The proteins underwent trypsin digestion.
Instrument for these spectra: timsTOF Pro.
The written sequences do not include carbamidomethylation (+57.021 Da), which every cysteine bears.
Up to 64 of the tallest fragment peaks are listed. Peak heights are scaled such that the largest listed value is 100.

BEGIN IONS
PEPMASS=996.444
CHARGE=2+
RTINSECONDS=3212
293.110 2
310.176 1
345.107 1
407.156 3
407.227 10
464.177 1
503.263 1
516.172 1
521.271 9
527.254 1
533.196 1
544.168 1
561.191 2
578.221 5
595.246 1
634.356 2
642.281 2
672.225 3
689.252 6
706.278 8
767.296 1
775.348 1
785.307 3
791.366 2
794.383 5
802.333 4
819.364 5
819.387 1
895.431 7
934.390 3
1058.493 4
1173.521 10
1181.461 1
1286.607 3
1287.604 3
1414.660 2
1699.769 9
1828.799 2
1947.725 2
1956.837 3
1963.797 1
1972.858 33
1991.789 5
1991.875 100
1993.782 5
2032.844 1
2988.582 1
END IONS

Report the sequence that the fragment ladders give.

From precursor m/z 996.444 and charge 2+, the neutral mass comes to 1990.873 Da.

The y ions, taken from the C-terminus, build up from water plus a proton (19.018):
y2 310.176: +291.158 = a gap that fits K + Y (order open)
y3 407.227: +97.051 = P
y4 521.271: +114.044 = N
y5 634.356: +113.085 = L/I
y6 794.383: +160.027 = C(+57.02)
y7 895.431: +101.048 = T
y8 1058.493: +163.062 = Y
y9 1173.521: +115.028 = D
y10 1286.607: +113.086 = L/I
y11 1414.660: +128.053 = Q
y? 1699.769: +285.109 = residues left unassigned
y? 1828.799: +129.030 = E
Last y ion to MH+: 163.08 = Y

Series: b; read from: N-terminus; start: a proton (1.007):
b2 293.110: +292.103 = a gap that fits E + Y (order open)
b3 407.156: +114.046 = N
b4 464.177: +57.021 = G
b5 578.221: +114.044 = N
b6 706.278: +128.057 = Q
b7 819.364: +113.086 = L/I
b8 934.390: +115.026 = D

That gives YENGNQLDYTCLNP[gap 291.158]; these steps do not settle the rest. Any L could be I.

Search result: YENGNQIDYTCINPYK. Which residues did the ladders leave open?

YK weighs 291.158, for the gap of 291.158.
Calculated mass 1990.873 Da; observed 1990.873 Da.

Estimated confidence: high
Peaks accounted for: b2+ = 293.110, y2+ = 310.176, b3+ = 407.156, y3+ = 407.227, b4+ = 464.177, y4-H2O+ = 503.263, y4+ = 521.271, b5-NH3+ = 561.191, b5+ = 578.221, y5+ = 634.356, b6-NH3+ = 689.252, b6+ = 706.278, a7+ = 791.366, y6+ = 794.383, b7-NH3+ = 802.333, b7+ = 819.364, y7+ = 895.431, b8+ = 934.390, y8+ = 1058.493, y9+ = 1173.521, b10-NH3+ = 1181.461, y10+ = 1286.607, y10+ isotope = 1287.604, y11+ = 1414.660, y14+ = 1699.769, y15+ = 1828.799, p+ = 1991.875